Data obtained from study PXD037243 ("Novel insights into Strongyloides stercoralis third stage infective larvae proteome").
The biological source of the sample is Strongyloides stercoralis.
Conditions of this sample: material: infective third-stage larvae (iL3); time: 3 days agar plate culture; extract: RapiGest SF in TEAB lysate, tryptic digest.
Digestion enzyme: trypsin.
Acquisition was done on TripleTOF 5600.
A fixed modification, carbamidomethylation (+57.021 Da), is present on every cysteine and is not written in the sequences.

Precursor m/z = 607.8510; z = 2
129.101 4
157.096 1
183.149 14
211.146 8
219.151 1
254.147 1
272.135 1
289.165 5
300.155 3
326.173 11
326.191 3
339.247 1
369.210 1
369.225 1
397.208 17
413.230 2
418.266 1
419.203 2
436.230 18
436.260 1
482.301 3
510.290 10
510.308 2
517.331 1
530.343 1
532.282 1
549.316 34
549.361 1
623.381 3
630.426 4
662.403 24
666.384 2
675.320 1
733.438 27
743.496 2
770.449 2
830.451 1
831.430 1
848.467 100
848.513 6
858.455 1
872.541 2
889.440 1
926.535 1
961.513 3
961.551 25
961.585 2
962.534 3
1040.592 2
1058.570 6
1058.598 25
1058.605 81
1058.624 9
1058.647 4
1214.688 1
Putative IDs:
1. GVPIDAIIFGGR (almost certain, 99%)
Molecular formula: C56H91N15O15
Calculated monoisotopic mass: 1213.6819 Da
Protein's organism: Strongyloides stercoralis
Observed mass: 1213.687 Da
Order not shown by the fragments: G1-V2
Peak labels: 848.467 y8, 549.316 y5, 733.438 y7, 961.551 y9, 1058.598 y10, 662.403 y6, 436.230 y4, 397.208 int. PIDA, 183.149 int. PI-CO, 326.173 int. PID, 211.146 int. PI, 289.165 y3, 129.101 a2, 623.381 int. PIDAII, 300.155 int. IDA, 419.203 y4-NH3, 1040.592 b11, 666.384 b7, 831.430 y8-NH3, 254.147 b3, 157.096 b2, 272.135 y3-NH3, 830.451 y8-H2O, 1214.688 prec, 532.282 y5-NH3, 926.535 b9